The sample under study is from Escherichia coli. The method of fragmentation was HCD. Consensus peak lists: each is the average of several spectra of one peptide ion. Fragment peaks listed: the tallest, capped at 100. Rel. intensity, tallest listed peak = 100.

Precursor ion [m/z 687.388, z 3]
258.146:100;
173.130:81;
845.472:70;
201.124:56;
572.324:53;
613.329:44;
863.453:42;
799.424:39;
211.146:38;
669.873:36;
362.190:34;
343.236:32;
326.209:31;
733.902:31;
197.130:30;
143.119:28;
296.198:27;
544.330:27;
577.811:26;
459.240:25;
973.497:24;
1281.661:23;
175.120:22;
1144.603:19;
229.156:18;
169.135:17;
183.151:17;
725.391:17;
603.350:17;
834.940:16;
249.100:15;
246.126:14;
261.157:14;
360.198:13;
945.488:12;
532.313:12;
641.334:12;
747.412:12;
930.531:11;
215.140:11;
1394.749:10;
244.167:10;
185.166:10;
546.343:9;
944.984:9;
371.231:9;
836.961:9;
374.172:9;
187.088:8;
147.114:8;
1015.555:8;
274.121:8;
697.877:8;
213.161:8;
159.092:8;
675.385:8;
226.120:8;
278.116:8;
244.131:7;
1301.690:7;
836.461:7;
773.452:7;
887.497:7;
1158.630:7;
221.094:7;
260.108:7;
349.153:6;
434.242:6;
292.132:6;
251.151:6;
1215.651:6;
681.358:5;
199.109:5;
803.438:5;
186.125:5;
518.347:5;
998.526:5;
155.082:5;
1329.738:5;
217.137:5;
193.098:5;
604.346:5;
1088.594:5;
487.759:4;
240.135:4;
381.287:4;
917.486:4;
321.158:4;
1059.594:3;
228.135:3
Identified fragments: 147.114: y1, 173.130: a2, 201.124: b2, 240.135: b3-H2O, 244.131: y2-NH3, 258.146: b3, 261.157: y2, 296.198: int PVV, 343.236: a4, 371.231: b4, 532.313: y5, 546.343: int PVVLH, 603.350: y6, 604.346: y6 iso1, 641.334: y12++, 675.385: int PVVLHE, 697.877: y13++, 747.412: y14++, 773.452: y8, 836.461: y16-H2O++, 836.961: y16-NH3++, 845.472: y16++, 887.497: y9, 930.531: y18++, 998.526: y10-NH3, 1015.555: y10, 1144.603: y11, 1281.661: y12, 1394.749: y13
Suggested sequence: SLGIPVVLHEQNGIAGLTNK
Confidence in the match: 99%
Mods: none; Chemical formula: C91H154N26O28; Monoisotopic mass: 2059.1426 Da; Order taken from the database: S1-L2, P5-V6, G13-I14, G16-T18